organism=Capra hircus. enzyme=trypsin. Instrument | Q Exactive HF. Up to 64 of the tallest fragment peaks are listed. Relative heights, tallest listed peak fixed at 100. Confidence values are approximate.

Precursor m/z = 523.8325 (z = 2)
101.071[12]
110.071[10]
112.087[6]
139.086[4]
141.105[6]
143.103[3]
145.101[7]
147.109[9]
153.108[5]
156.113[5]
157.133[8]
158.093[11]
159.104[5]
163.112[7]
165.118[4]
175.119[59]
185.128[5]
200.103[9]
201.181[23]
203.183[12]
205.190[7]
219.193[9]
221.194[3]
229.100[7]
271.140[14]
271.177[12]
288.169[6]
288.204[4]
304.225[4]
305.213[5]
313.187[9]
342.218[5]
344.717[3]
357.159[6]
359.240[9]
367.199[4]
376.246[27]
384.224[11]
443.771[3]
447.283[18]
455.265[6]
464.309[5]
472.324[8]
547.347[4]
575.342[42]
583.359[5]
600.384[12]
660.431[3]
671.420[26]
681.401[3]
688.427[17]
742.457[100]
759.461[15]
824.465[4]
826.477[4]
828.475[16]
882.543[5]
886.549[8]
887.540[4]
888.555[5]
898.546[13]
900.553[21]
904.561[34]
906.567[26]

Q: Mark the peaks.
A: 175.119 = y1, 288.204 = y2, 359.240 = y3, 472.324 = y4, 600.384 = y5, 671.420 = y6, 376.246 = b1, 447.283 = b2, 575.342 = b3, 688.427 = b4, 759.461 = b5, 158.093 = y1-NH3, 271.177 = y2-NH3, 342.218 = y3-NH3, 583.359 = y5-NH3, 547.347 = a3, 660.431 = a4, 313.187 = internal AQL, 384.224 = internal AQLA, 101.071 = Q immonium, 112.087 = R-NH3 immonium, 305.213 = intact tag

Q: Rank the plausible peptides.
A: (itraq8)-AAQLAIR
Confidence in the match: 0.95

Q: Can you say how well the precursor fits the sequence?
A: We calculate m/z 523.8348, so the error is -4.4 ppm.

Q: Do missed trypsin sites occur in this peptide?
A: No missed sites.

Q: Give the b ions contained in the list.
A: b1, b2, b3, b4 and b5.